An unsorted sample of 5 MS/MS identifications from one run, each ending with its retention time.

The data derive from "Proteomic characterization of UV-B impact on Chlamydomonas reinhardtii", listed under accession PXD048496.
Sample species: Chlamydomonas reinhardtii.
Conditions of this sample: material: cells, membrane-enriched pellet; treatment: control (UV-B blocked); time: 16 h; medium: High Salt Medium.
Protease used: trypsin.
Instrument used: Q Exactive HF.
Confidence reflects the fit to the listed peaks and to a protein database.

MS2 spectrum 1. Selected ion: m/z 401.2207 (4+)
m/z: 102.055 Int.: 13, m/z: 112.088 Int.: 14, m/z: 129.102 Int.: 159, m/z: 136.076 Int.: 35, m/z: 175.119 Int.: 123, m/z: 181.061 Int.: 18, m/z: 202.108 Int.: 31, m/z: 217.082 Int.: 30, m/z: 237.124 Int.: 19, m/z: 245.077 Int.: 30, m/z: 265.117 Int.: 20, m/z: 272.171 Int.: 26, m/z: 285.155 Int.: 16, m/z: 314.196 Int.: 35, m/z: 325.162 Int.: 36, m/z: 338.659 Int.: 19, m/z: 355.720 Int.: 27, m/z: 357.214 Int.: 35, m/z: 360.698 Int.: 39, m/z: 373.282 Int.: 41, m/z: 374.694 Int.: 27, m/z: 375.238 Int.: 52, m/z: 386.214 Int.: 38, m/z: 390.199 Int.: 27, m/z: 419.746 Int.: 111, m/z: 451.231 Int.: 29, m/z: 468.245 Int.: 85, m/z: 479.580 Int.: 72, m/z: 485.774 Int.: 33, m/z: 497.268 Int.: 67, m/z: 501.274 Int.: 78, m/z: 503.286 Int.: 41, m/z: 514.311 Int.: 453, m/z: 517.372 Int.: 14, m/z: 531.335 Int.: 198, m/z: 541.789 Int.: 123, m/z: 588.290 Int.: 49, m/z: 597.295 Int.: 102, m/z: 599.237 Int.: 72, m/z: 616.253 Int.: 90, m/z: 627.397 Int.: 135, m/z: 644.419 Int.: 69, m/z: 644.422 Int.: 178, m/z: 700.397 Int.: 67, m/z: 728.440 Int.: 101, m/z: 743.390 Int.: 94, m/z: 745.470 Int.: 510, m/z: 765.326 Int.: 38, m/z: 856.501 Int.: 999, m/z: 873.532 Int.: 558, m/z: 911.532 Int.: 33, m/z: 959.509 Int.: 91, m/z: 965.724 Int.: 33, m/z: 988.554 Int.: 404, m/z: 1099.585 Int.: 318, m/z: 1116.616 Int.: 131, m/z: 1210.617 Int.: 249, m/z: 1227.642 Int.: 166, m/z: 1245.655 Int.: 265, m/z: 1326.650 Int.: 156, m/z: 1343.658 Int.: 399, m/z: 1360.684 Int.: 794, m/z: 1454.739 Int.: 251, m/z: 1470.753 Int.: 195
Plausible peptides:
* IKDEQDQTLSLRR (prob. 99%)
Assignments: y7-17 = 856.50, y11 = 1360.68, y7 = 873.53, y6 = 745.47, y4-17 = 514.31, y8 = 988.55, y11-17 = 1343.66, y9-17 = 1099.59, y10 = 1245.66, y4 = 531.34, y10-18 = 1227.64, y5-17 = 627.40, y9 = 1116.62, y1 = 175.12, y6-17 = 728.44, b4-18 = 468.25, y5 = 644.42, y2-17 = 314.20, b3 = 357.21, y8-18^2 = 485.77, int DE = 245.08, int DE-28 = 217.08, imm(R-17) = 112.09, imm(E) = 102.06
Recorded at 12.4 min

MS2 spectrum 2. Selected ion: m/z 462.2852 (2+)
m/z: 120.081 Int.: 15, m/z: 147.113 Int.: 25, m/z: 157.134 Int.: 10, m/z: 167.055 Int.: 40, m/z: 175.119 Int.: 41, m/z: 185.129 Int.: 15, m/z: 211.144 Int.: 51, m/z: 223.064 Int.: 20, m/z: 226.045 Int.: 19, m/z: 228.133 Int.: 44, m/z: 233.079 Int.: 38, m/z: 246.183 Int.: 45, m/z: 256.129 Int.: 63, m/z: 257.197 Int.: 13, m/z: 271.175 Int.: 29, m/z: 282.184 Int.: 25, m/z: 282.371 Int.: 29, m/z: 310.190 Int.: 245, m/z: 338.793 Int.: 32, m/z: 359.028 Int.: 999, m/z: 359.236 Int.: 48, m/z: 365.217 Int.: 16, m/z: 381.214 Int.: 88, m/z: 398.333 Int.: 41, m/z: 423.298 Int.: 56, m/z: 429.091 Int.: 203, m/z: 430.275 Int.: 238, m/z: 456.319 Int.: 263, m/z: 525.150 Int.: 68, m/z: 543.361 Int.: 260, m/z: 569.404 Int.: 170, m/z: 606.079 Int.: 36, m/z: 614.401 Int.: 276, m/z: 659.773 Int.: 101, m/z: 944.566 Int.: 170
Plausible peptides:
* (pyro)-QVVALAALR (prob. 98%)
Assignments: y6 = 614.40, y5 = 543.36, y4 = 430.28, b4 = 381.21, y3 = 359.24, y1 = 175.12, y2-17 = 271.18, a3 = 282.18
Recorded at 66.4 min

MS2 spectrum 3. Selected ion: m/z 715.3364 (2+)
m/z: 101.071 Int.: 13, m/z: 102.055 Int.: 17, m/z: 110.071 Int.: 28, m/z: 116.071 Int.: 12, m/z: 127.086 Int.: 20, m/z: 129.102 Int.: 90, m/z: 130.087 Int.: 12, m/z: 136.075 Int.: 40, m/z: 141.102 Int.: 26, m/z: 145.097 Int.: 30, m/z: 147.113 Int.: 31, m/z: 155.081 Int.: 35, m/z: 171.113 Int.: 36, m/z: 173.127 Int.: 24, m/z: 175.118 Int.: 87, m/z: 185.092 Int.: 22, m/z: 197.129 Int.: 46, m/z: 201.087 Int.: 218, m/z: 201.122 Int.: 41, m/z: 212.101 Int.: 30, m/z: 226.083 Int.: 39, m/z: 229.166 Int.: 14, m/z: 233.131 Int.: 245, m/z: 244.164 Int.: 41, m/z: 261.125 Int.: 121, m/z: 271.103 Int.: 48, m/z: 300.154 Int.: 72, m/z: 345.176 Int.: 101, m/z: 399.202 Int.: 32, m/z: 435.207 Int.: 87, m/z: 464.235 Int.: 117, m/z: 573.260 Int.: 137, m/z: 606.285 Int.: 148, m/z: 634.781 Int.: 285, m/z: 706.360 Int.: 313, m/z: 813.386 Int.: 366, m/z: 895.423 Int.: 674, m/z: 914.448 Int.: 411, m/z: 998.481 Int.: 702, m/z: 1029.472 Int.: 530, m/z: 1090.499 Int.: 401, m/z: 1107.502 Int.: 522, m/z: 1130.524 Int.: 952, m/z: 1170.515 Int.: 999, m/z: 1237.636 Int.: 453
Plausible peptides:
* AEVTDTTTFTSEK (prob. 99%)
Assignments: y10 = 1130.52, y9 = 1029.47, y8 = 914.45, b2 = 201.09, y11-18^2 = 606.29, y4 = 464.24, y3-18 = 345.18, y1-18 = 129.10, b3 = 300.15, y1 = 147.11, imm(E) = 102.06, y1-17 = 130.09
Recorded at 14.8 min

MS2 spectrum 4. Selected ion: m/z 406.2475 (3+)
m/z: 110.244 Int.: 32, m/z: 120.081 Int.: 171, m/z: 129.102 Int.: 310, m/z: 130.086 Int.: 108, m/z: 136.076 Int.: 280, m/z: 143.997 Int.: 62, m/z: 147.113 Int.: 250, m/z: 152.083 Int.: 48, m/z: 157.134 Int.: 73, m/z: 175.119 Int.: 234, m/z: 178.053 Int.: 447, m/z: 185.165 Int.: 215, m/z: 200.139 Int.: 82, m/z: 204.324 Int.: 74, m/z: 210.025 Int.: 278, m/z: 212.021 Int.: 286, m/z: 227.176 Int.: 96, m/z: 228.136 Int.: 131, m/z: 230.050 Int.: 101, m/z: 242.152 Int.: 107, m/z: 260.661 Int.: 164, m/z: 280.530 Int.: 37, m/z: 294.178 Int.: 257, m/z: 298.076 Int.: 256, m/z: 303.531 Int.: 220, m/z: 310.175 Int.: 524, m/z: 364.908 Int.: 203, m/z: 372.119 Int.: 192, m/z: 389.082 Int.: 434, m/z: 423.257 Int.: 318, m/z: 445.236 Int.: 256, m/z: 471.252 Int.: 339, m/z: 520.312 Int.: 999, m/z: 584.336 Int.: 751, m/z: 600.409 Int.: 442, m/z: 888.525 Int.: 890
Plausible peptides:
* INDKLIPLYK (prob. 99%)
Assignments: y4 = 520.31, b5 = 584.34, y2 = 310.18, b4 = 471.25, y3 = 423.26, y1-18 = 129.10, imm(Y) = 136.08, y1 = 147.11, y4^2 = 260.66, b2 = 228.14, y1-17 = 130.09, int LI = 227.18, a2 = 200.14
Recorded at 31.0 min

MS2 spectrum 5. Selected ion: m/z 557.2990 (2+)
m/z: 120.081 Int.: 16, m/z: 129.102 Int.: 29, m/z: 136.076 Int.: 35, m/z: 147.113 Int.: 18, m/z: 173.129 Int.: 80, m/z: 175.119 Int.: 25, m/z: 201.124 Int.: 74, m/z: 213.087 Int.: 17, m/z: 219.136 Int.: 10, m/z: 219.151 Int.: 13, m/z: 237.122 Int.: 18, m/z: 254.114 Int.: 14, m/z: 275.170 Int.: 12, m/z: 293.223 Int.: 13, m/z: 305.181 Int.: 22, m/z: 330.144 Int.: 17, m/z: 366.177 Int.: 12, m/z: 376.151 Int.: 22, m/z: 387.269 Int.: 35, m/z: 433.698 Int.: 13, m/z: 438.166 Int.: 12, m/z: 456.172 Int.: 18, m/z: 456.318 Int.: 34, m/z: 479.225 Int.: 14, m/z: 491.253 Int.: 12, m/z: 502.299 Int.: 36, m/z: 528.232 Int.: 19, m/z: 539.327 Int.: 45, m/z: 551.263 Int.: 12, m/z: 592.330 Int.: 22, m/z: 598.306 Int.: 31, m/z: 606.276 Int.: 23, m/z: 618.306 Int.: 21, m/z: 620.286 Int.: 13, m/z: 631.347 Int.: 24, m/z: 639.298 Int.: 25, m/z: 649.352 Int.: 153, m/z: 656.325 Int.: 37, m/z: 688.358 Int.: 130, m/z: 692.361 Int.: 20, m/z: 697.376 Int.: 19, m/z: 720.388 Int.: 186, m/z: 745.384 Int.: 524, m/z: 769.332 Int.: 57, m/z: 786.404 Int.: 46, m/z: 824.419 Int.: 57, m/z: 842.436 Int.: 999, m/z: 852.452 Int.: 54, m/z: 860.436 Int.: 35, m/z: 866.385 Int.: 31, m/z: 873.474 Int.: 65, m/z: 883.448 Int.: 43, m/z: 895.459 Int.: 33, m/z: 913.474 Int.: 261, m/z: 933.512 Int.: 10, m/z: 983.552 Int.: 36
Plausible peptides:
* TVAPGGEDVLR (prob. 99%)
Assignments: y8 = 842.44, y7 = 745.38, y9 = 913.47, y6 = 688.36, a2 = 173.13, b2 = 201.12, y8-18 = 824.42, y4 = 502.30, y3 = 387.27, y9-18 = 895.46, y1 = 175.12, y5 = 631.35, int PGGED = 456.17
Recorded at 16.0 min